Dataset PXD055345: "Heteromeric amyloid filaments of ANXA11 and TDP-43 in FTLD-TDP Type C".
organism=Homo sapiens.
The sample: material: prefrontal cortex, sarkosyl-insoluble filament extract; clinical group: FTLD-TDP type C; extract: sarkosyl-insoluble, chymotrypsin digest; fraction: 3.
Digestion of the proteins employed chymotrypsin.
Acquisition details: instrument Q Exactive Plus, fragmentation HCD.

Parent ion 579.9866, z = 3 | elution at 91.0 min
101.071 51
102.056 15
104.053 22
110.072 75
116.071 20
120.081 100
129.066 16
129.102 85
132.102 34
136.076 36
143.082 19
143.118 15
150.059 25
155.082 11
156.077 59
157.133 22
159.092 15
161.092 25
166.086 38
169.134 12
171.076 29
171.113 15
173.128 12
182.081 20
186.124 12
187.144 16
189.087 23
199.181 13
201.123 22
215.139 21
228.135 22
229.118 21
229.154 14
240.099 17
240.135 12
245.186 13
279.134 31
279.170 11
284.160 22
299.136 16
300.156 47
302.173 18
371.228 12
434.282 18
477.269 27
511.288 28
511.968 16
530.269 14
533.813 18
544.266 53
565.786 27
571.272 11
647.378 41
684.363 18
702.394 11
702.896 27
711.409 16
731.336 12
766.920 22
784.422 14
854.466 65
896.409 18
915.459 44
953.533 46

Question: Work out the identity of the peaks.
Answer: 156.08 = y1 | 571.27 = y4 | 684.36 = y5 | 854.47 = y7 | 953.53 = y8 | 477.27 = y8^2+ | 533.81 = y9^2+ | 647.38 = y12^2+ | 711.41 = y13^2+ | 189.09 = b2 | 702.90 = y13-17^2+ | 766.92 = y14-17^2+ | 171.08 = b2-18 | 299.14 = b3-18 | 161.09 = a2 | 228.14 = internal GGL | 101.07 = Imm-Q | 110.07 = Imm-H

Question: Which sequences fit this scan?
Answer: STQQGGLIVGIIRC(cam)VH
Certainty: 0.99

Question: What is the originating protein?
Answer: Rabphilin-3A (RPH3A, Q9Y2J0), residues 561 to 576.